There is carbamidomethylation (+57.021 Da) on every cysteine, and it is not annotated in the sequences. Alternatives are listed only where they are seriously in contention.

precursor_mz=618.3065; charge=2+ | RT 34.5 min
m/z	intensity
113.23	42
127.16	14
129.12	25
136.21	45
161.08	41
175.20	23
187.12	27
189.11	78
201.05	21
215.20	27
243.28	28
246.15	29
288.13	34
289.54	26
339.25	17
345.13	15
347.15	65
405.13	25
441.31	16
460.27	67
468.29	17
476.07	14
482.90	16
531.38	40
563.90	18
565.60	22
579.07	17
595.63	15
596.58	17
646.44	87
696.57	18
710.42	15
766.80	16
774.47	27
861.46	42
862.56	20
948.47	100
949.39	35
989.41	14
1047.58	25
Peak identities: 948.47 [y9+], 646.44 [y6+], 189.11 [b2+], 460.27 [y4+], 347.15 [y3+], 861.46 [y8+], 161.08 [a2+], 531.38 [y5+], 949.39 [y9+ iso1], 288.13 [b3+], 774.47 [y7+], 1047.58 [y10+], 175.20 [y1+], 862.56 [y8+ iso1]
Proposed peptide: GMVSSQDALATR (prob. 99%)
Modifications: none
Molecular formula: C49H86N16O19S
Precursor mass error: +0.7 ppm
Backbone bonds with an ion: 9 of 11
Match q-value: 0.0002
Neutral mass: 1234.598 Da

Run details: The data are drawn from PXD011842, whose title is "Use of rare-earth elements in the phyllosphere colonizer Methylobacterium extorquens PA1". The sample was taken from Methylorubrum extorquens PA1. Experimental condition: strain: PA1; material: bacterial cells. The proteins had been digested by trypsin. Spectra were acquired by HCD fragmentation; the instrument was Orbitrap Fusion. Expect fragment mass errors of up to 0.5 m/z.